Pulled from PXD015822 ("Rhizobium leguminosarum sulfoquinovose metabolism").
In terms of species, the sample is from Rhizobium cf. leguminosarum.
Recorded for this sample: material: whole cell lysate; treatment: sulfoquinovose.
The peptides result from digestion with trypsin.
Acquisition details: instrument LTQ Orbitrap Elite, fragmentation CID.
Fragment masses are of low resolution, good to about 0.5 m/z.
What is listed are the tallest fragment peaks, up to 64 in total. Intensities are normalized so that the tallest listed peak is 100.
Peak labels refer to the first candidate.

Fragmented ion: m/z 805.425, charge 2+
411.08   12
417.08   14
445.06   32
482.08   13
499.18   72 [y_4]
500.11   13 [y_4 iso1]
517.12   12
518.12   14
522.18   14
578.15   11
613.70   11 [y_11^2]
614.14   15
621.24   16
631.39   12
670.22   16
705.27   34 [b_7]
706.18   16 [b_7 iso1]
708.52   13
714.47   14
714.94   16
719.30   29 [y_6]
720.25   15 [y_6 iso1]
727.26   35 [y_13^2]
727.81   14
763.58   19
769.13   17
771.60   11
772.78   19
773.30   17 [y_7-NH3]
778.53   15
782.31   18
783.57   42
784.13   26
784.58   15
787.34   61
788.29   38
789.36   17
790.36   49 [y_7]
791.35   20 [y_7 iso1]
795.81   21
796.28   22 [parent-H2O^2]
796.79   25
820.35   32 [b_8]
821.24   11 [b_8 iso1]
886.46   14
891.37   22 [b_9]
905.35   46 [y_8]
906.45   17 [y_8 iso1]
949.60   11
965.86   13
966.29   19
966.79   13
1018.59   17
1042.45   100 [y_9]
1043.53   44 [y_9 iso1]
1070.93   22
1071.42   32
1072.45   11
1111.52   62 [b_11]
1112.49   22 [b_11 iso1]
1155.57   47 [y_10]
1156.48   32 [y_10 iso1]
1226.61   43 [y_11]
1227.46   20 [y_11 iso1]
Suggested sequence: GVNIALHDAGYPLNR
Confidence: high, 99%
Chemical formula: C71H112N22O21 | Calculated mass: 1608.8372 Da | Share of listed intensity explained: 53% | Observed mass: 1608.835 Da | Order not shown by the fragments: G1-V2, N3-I4, G10-Y11, P12-R15